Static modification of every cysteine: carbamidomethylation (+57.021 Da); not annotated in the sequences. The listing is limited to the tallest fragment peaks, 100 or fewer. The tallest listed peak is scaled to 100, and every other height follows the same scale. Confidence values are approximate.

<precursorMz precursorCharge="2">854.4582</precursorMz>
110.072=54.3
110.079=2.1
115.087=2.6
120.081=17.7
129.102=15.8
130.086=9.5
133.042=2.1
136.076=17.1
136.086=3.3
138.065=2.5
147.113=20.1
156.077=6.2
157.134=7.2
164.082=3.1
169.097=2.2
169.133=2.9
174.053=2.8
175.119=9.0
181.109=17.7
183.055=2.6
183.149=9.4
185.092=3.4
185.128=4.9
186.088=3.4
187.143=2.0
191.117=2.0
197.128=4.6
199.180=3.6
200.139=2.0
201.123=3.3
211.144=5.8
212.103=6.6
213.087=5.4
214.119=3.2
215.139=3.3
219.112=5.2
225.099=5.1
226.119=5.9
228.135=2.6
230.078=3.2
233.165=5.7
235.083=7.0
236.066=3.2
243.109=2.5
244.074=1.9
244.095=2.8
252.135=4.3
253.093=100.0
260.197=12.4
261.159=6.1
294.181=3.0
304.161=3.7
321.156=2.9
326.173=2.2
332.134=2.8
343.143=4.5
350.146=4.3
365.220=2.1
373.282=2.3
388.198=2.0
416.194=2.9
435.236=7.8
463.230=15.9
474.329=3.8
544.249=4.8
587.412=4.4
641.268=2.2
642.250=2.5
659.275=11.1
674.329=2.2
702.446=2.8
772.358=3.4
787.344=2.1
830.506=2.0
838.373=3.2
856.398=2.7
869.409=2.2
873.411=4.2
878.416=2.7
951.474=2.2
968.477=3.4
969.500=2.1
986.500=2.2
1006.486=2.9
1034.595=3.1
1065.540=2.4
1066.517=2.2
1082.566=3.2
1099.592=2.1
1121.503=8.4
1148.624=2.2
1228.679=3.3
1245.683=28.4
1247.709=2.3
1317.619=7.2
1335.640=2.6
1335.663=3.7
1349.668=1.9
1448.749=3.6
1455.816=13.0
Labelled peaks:
110.07 immonium H
120.08 immonium F
129.10 y1-18
130.09 y1-17
147.11 y1
183.15 int. PL-28
185.09 int. DP-28
187.14 int. LT-28
197.13 int. LT-18
211.14 int. PL
212.10 int. PN
213.09 int. DP
215.14 int. LT
225.10 a2
235.08 b2-18
253.09 b2
260.20 y2
326.17 int. DPL
332.13 b3-18
350.15 b3
373.28 y3
416.19 int. PNGF
435.24 a4
463.23 b4
474.33 y4
544.25 int. PNGFQ
587.41 y5
659.28 int. PNGFQD
674.33 b6
702.45 y6
830.51 y7
878.42 b8
1034.60 y9
1121.50 b10
1148.62 y10
1245.68 y11
1317.62 b12-18
1335.64 b12
1455.82 y13
Matches:
1) HDPLPNGFQDLTIIK, probability 0.99
Elemental formula: C78H122N20O23 | Precursor error: +1.6 ppm | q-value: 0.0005 | Protein match: SFRICE_001776 (SFRICE_001776, A0A2H1VE74) | Protein positions: 948-962

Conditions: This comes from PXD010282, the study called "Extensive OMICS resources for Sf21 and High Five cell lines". The study covers Spodoptera frugiperda and Trichoplusia ni. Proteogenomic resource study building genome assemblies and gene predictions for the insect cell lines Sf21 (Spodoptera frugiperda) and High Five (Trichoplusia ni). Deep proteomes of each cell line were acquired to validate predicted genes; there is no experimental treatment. The sample: strain: Sf21; material: cells; extract: tryptic peptides, high pH reversed-phase prefractionated; method: MaxQuant Andromeda peak list, HCD FTMS. The peptides come from proteins digested with trypsin. Fragment peaks have been charge-reduced to 1+ wherever their charge could be determined.